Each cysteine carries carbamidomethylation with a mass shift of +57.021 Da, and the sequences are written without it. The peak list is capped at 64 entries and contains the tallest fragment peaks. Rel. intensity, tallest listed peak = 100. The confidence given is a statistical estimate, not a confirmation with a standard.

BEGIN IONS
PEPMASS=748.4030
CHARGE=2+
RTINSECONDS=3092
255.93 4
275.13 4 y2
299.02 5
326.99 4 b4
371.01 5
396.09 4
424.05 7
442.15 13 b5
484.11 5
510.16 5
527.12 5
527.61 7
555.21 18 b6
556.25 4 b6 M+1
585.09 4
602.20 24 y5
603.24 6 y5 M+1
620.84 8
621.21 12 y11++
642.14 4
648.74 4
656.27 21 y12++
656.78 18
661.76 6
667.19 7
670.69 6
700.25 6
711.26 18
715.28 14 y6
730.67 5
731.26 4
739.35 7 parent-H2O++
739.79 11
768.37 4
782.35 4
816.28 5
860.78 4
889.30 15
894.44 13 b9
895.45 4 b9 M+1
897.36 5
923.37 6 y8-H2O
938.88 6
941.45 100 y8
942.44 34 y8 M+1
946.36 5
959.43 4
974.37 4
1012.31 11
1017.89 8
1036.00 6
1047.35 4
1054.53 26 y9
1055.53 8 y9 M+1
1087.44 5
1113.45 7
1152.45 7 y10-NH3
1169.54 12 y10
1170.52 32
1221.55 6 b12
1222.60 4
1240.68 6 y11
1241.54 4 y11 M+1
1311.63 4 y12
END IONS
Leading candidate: ALAADLPELPDDKK
Confidence: very strong, 99%
Other contenders: none found
Mods: none
Elemental formula: C66H110N16O23
Precursor error: -1.0 ppm
Explained intensity: 56%
Backbone bonds with an ion: 8 of 13
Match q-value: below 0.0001
Measured neutral mass: 1494.791 Da
Order taken from the database: A1-L2, P7-E8, P10-D12

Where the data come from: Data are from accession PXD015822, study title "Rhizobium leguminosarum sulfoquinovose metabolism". Taxon: Rhizobium cf. leguminosarum. Sample details: material: whole cell lysate; treatment: sulfoquinovose. Enzyme used for proteolysis: trypsin. Spectra were acquired by CID fragmentation; the instrument was LTQ Orbitrap Elite. Fragment masses are of low resolution, good to about 0.5 m/z.